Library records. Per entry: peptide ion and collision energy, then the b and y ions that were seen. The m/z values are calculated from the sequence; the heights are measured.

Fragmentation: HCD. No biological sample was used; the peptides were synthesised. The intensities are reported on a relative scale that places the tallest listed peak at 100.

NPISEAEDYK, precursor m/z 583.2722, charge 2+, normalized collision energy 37
147.113 40 (y1)
212.103 13 (b2)
310.176 100 (y2)
325.187 21 (b3)
425.203 28 (y3)
526.251 2 (y9²⁺)
554.246 15 (y4)
625.283 57 (y5)
754.325 20 (y6)
841.357 85 (y7)
954.441 20 (y8)

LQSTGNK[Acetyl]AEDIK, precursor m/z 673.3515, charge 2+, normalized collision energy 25
147.113 10 (y1)
242.150 60 (b2)
260.197 21 (y2)
329.182 10 (b3)
375.224 8 (y3)
430.230 3 (b4)
504.266 8 (y4)
509.264 3 (y9²⁺)
552.780 11 (y10²⁺)
575.304 9 (y5)
601.294 1 (b6)
616.810 26 (y11²⁺)
745.409 6 (y6)
771.400 2 (b7)
842.437 2 (b8)
859.452 5 (y7)
916.473 29 (y8)
971.479 2 (b9)
1017.521 19 (y9)
1086.506 17 (b10)
1104.553 100 (y10)
1199.590 4 (b11)

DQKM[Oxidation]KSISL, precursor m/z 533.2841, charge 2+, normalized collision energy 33
132.102 33 (y1)
219.134 100 (y2)
244.093 40 (b2)
367.679 14 (b6²⁺)
372.188 9 (b3)
411.741 20 (y7²⁺)
424.221 14 (b7²⁺)
475.771 15 (y8²⁺)
519.223 7 (b4)
547.345 16 (y5)
647.318 7 (b5)
694.380 21 (y6)
734.350 15 (b6)
822.475 27 (y7)
847.434 12 (b7)
934.466 4 (b8)

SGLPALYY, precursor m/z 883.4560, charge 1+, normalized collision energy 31
258.145 20 (b3)
345.145 23 (y2)
355.198 12 (b4)
426.235 100 (b5)
458.229 7 (y3)
539.319 44 (b6)
626.318 63 (y5)
702.382 10 (b7)
739.403 3 (y6)

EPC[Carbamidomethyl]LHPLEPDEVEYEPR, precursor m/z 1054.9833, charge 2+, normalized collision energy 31
175.119 2 (y1)
272.172 21 (y2)
387.133 4 (b3)
500.217 3 (b4)
564.278 6 (y4)
637.276 14 (b5)
693.320 2 (y5)
736.849 4 (y12²⁺)
792.389 4 (y6)
805.378 7 (y13²⁺)
847.413 2 (b7)
861.920 1 (y14²⁺)
921.431 11 (y7)
941.936 3 (y15²⁺)
976.456 3 (b8)
990.462 10 (y16²⁺)
1036.458 1 (y8)
1133.511 32 (y9)
1262.554 8 (y10)
1375.638 6 (y11)
1472.690 100 (y12)
1609.749 8 (y13)
1722.833 1 (y14)

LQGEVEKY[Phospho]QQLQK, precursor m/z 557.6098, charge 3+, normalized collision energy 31
147.113 9 (y1)
242.150 17 (b2)
275.171 8 (y2)
388.255 6 (y3)
508.252 9 (y7²⁺)
516.314 3 (y4)
572.774 10 (y8²⁺)
578.258 2 (b9²⁺)
622.308 17 (y9²⁺)
642.287 2 (b10²⁺)
644.373 3 (y5)
686.829 3 (y10²⁺)
715.340 100 (y11²⁺)
762.858 2 (b12²⁺)
779.369 2 (y12²⁺)
887.402 10 (y6)
1015.497 7 (y7)
1144.540 2 (y8)
1155.508 4 (b9)
1283.567 2 (b10)

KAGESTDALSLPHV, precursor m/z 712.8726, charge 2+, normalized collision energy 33
118.086 4 (y1)
200.139 6 (b2)
255.145 40 (y2)
257.161 2 (b3)
352.198 100 (y3)
386.203 5 (b4)
437.219 1 (b9²⁺)
465.282 6 (y4)
473.235 2 (b5)
480.735 3 (b10²⁺)
552.314 6 (y5)
574.283 2 (b6)
654.333 9 (b13²⁺)
665.398 3 (y6)
689.310 6 (b7)
736.435 4 (y7)
760.347 6 (b8)
851.462 2 (y8)
873.431 7 (b9)
952.510 2 (y9)
960.463 10 (b10)
1039.542 4 (y10)
1073.547 17 (b11)
1170.600 1 (b12)
1225.606 3 (y12)
1296.643 3 (y13)